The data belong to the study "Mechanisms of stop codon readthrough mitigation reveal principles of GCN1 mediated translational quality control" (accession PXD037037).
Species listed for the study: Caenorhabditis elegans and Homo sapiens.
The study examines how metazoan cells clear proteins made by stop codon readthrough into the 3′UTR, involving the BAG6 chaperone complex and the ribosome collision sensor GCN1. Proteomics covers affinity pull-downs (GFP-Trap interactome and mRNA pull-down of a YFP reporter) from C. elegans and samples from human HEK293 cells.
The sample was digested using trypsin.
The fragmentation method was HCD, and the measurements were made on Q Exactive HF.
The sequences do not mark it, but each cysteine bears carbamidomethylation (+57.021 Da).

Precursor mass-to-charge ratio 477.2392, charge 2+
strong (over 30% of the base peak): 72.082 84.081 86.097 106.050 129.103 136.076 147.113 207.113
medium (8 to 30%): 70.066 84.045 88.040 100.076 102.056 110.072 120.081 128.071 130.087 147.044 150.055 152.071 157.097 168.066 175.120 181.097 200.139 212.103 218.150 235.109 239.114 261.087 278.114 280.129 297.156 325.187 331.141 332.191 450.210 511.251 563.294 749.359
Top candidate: THPNIEGVS (prob. 0.98)
Formula: C40H64N12O15; Calculated monoisotopic mass: 952.4614 Da; Bond coverage: 5 of 8; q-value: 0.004; Source protein: Plectin/eS10 N-terminal domain-containing protein (rps-10, O01869); Location: 31-39; Organism: Caenorhabditis elegans; Termini: one end was not made by the enzyme
Fragment assignments:
- immonium P, 70.066
- immonium V, 72.082
- immonium E-H2O, 84.045
- immonium L/I, 86.097
- y1-H2O, 88.040
- immonium E, 102.056
- y1, 106.050
- immonium H, 110.072
- b2, 239.114
- internal PNI, 325.187
- b4, 450.210
- internal PNIEG, 511.251
- b5, 563.294
- b7, 749.359